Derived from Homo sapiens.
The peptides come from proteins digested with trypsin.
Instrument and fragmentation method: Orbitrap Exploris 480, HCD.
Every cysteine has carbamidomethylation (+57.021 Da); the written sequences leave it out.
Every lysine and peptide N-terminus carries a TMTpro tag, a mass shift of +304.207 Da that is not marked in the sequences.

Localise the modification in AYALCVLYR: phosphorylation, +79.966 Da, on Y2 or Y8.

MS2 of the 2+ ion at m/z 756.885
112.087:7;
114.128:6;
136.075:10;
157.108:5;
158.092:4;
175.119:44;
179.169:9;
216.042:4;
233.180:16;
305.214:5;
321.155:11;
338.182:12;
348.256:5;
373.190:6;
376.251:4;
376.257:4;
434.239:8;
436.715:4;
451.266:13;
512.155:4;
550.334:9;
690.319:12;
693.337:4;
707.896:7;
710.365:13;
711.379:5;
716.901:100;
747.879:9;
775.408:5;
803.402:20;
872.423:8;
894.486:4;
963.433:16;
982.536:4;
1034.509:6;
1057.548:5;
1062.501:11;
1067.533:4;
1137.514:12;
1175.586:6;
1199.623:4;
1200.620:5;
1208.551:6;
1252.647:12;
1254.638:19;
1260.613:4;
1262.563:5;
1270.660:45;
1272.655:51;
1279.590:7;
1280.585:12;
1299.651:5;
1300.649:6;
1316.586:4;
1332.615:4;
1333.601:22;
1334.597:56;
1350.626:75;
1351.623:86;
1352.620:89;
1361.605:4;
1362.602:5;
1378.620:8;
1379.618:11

site: Y2 | peptide: AY[Phospho]ALCVLYR. The ions y5 at 710.365, b4 at 803.402 and b5 at 963.433 fit Y2 and not Y8.

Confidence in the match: 0.99
Ion assignments: 112.087: imm(R-NH3), 136.075: imm(Y), 157.108: y1-H2O, 158.092: y1-NH3, 175.119: y1, 216.042: imm(Y(ph)), 305.214: cleaved tag, 321.155: y2-NH3, 338.182: y2, 348.256: a1, 373.190: int(LCV), 376.251: b1, 434.239: y3-NH3, 451.266: y3, 550.334: y4, 690.319: b3, 693.337: y5-NH3, 707.896: p-H3PO4^2, 710.365: y5, 747.879: p-H2O^2, 775.408: a4, 803.402: b4, 894.486: y7, 963.433: b5, 1034.509: a6, 1062.501: b6, 1137.514: y8, 1175.586: b7